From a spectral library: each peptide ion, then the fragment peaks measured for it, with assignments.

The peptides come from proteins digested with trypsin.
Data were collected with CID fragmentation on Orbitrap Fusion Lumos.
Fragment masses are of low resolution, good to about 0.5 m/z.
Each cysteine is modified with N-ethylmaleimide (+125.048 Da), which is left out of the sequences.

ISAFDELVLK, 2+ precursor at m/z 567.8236
| 934.32 | 1000 | <y8>
| 863.37 | 500 | <y7>
| 558.79 | 431 | <prec-H2O^2>
| 1021.52 | 430 | <y9>
| 716.22 | 394 | <y6>
| 518.05 | 169 |
| 201.12 | 165 | <b2>
| 875.25 | 140 | <b8>
| 549.83 | 137 |
| 512.59 | 120 |
| 936.25 | 119 |
| 511.27 | 117 | <y9^2>
| 254.11 | 116 | <b3-H2O>
| 737.56 | 113 |
| 601.20 | 110 | <y5>
| 703.93 | 98 |
| 866.09 | 96 |
| 908.29 | 91 |
| 391.08 | 91 | <a4>
| 988.32 | 88 | <b9>
| 534.20 | 88 | <b5>
| 468.51 | 84 |
| 260.22 | 81 | <y2>
| 776.16 | 80 | <b7>
| 935.37 | 80 | <y8 13C>
| 485.42 | 79 |
| 721.08 | 79 |
| 589.23 | 78 |
| 359.24 | 77 | <y3>
| 715.03 | 75 |
| 736.61 | 73 |
| 768.77 | 71 |
| 703.01 | 71 |
| 419.13 | 70 | <b4>
| 795.07 | 69 |
| 469.55 | 65 |
| 588.40 | 65 |
| 552.74 | 64 |
| 472.23 | 63 | <y4>
| 496.54 | 63 |
| 460.44 | 61 |
| 720.10 | 60 |
| 541.58 | 60 |
| 722.18 | 58 |
| 545.06 | 57 |
| 470.99 | 56 |
| 518.89 | 55 |
| 645.18 | 54 | <b6-H2O>
| 183.12 | 53 |
| 744.49 | 52 |
| 970.72 | 52 |
| 718.00 | 51 |
| 561.84 | 50 |
| 874.31 | 50 |
| 553.77 | 49 |
| 548.07 | 48 |
| 467.43 | 48 |
| 447.91 | 47 |
| 555.94 | 46 |
| 690.08 | 46 |
| 545.92 | 45 |
| 227.17 | 45 |
| 670.91 | 43 |
| 475.14 | 43 |
Probability: 0.99